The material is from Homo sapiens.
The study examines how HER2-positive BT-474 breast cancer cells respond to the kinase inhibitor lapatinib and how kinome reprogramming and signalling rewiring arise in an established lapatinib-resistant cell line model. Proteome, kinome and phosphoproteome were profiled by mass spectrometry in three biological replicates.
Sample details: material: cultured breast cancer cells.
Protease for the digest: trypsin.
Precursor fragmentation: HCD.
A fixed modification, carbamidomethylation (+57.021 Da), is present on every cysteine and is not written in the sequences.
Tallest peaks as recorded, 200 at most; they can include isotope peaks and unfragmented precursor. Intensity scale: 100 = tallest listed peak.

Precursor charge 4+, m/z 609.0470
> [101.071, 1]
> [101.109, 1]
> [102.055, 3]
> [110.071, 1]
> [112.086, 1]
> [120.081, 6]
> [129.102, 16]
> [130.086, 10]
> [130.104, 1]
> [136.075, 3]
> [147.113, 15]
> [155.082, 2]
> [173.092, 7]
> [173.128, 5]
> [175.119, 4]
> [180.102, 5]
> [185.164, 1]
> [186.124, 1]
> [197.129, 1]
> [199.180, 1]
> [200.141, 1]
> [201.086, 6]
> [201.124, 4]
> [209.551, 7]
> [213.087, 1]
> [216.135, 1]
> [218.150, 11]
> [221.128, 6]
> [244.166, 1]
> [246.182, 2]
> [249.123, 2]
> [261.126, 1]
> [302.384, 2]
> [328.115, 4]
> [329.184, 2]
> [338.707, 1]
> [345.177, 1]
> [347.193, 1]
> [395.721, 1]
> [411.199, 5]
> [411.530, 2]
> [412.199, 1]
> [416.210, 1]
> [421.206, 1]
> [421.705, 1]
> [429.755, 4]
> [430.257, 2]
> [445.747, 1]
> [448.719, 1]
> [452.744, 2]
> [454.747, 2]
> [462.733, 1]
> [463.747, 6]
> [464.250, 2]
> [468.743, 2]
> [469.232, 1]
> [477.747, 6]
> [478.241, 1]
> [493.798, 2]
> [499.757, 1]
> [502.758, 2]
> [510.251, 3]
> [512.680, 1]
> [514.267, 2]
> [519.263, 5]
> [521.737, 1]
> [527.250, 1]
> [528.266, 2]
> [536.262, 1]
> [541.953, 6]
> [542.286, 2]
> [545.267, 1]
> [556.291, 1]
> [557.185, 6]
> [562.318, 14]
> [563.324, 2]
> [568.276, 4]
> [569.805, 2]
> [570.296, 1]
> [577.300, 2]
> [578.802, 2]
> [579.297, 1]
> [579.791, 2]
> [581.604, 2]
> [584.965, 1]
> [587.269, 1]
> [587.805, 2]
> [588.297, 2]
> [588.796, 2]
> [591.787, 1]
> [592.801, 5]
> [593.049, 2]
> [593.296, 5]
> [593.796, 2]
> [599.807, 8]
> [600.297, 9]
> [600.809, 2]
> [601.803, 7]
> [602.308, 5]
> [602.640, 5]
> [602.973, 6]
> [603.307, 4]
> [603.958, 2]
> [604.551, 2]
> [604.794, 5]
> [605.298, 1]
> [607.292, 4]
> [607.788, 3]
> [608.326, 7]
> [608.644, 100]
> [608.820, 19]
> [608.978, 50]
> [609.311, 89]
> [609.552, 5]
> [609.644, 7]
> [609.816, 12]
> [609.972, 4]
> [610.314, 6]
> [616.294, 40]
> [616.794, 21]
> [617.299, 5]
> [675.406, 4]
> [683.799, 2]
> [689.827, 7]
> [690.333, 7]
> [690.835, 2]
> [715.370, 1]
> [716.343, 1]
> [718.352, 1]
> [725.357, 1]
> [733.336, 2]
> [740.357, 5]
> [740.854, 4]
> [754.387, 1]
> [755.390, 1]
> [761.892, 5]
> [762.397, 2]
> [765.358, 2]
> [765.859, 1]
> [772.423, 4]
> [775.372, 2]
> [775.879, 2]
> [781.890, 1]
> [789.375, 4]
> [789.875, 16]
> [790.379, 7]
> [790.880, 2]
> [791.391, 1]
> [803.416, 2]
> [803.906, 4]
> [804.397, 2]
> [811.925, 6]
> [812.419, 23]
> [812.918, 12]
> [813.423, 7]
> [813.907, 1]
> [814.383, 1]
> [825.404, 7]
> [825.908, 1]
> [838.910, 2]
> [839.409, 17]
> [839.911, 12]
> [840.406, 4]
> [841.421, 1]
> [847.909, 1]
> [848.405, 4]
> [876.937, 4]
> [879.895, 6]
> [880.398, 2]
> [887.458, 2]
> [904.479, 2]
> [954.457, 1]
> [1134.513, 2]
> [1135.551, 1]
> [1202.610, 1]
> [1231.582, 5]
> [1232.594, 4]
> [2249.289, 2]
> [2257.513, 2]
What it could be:
#1 IM[+15.9949]NHKNSLTFPDDNDISKEAK (99%)
Molecular formula: C103H165N29O37S; Protein match: Rho-associated protein kinase 1 (ROCK1, Q13464); Protein positions: 290-310; Taxon: Homo sapiens
Ions assigned: 616.294 is y11 2+, 616.794 is y11 2+ M+1, 129.102 is y1-H2O, 147.113 is y1, 562.318 is y5, 218.150 is y2, 130.086 is y1-NH3, 689.827 is y12 2+, 690.333 is y12 2+ M+1, 601.803 is b10 2+, 173.092 is internal EA-CO, 879.895 is b15 2+, 201.086 is internal EA, 120.081 is imm(F), 557.185 is internal PDDND, 477.747 is b8 2+, 221.128 is internal TF-CO, 1231.582 is y11, 592.801 is b10-H2O 2+, 617.299 is y11 2+ M+2, 411.199 is y11 3+, 519.263 is b9-H2O 2+, 604.794 is p-NH3 4+, 602.308 is b10 2+ M+1, 740.357 is y13 2+, 675.406 is y6, 607.292 is y11-H2O 2+, 740.854 is y13 2+ M+1, 1232.594 is y11 M+1, 328.115 is internal PDD, 772.423 is y7-H2O, 201.124 is y2-NH3, 102.055 is imm(E), 510.251 is y9 2+, 607.788 is y11-H2O 2+ M+1, 904.479 is y8, 528.266 is b9 2+, 452.744 is y8 2+, 249.123 is internal TF, 765.358 is b13 2+, 411.530 is y11 3+ M+1, 1134.513 is y10, 604.551 is p-H2O 4+, 468.743 is b8-H2O 2+, 329.184 is y3-H2O, 880.398 is b15 2+ M+1, 690.835 is y12 2+ M+2, 887.458 is y8-NH3, 563.324 is y5 M+1, 593.049 is p-CH4SO 4+, 213.087 is internal PD, 1202.610 is b10, 765.859 is b13 2+ M+1, 421.705 is b7 2+ M+1, 395.721 is y7 2+, 421.206 is b7 2+, 197.129 is b2-CH4SO, 469.232 is b8-NH3 2+, 110.071 is imm(H), 261.126 is b2, 200.141 is y2-H2O, 216.135 is internal SK, 347.193 is y3, 345.177 is internal SKE, 130.104 is y1-H2O M+1, 101.109 is imm(K)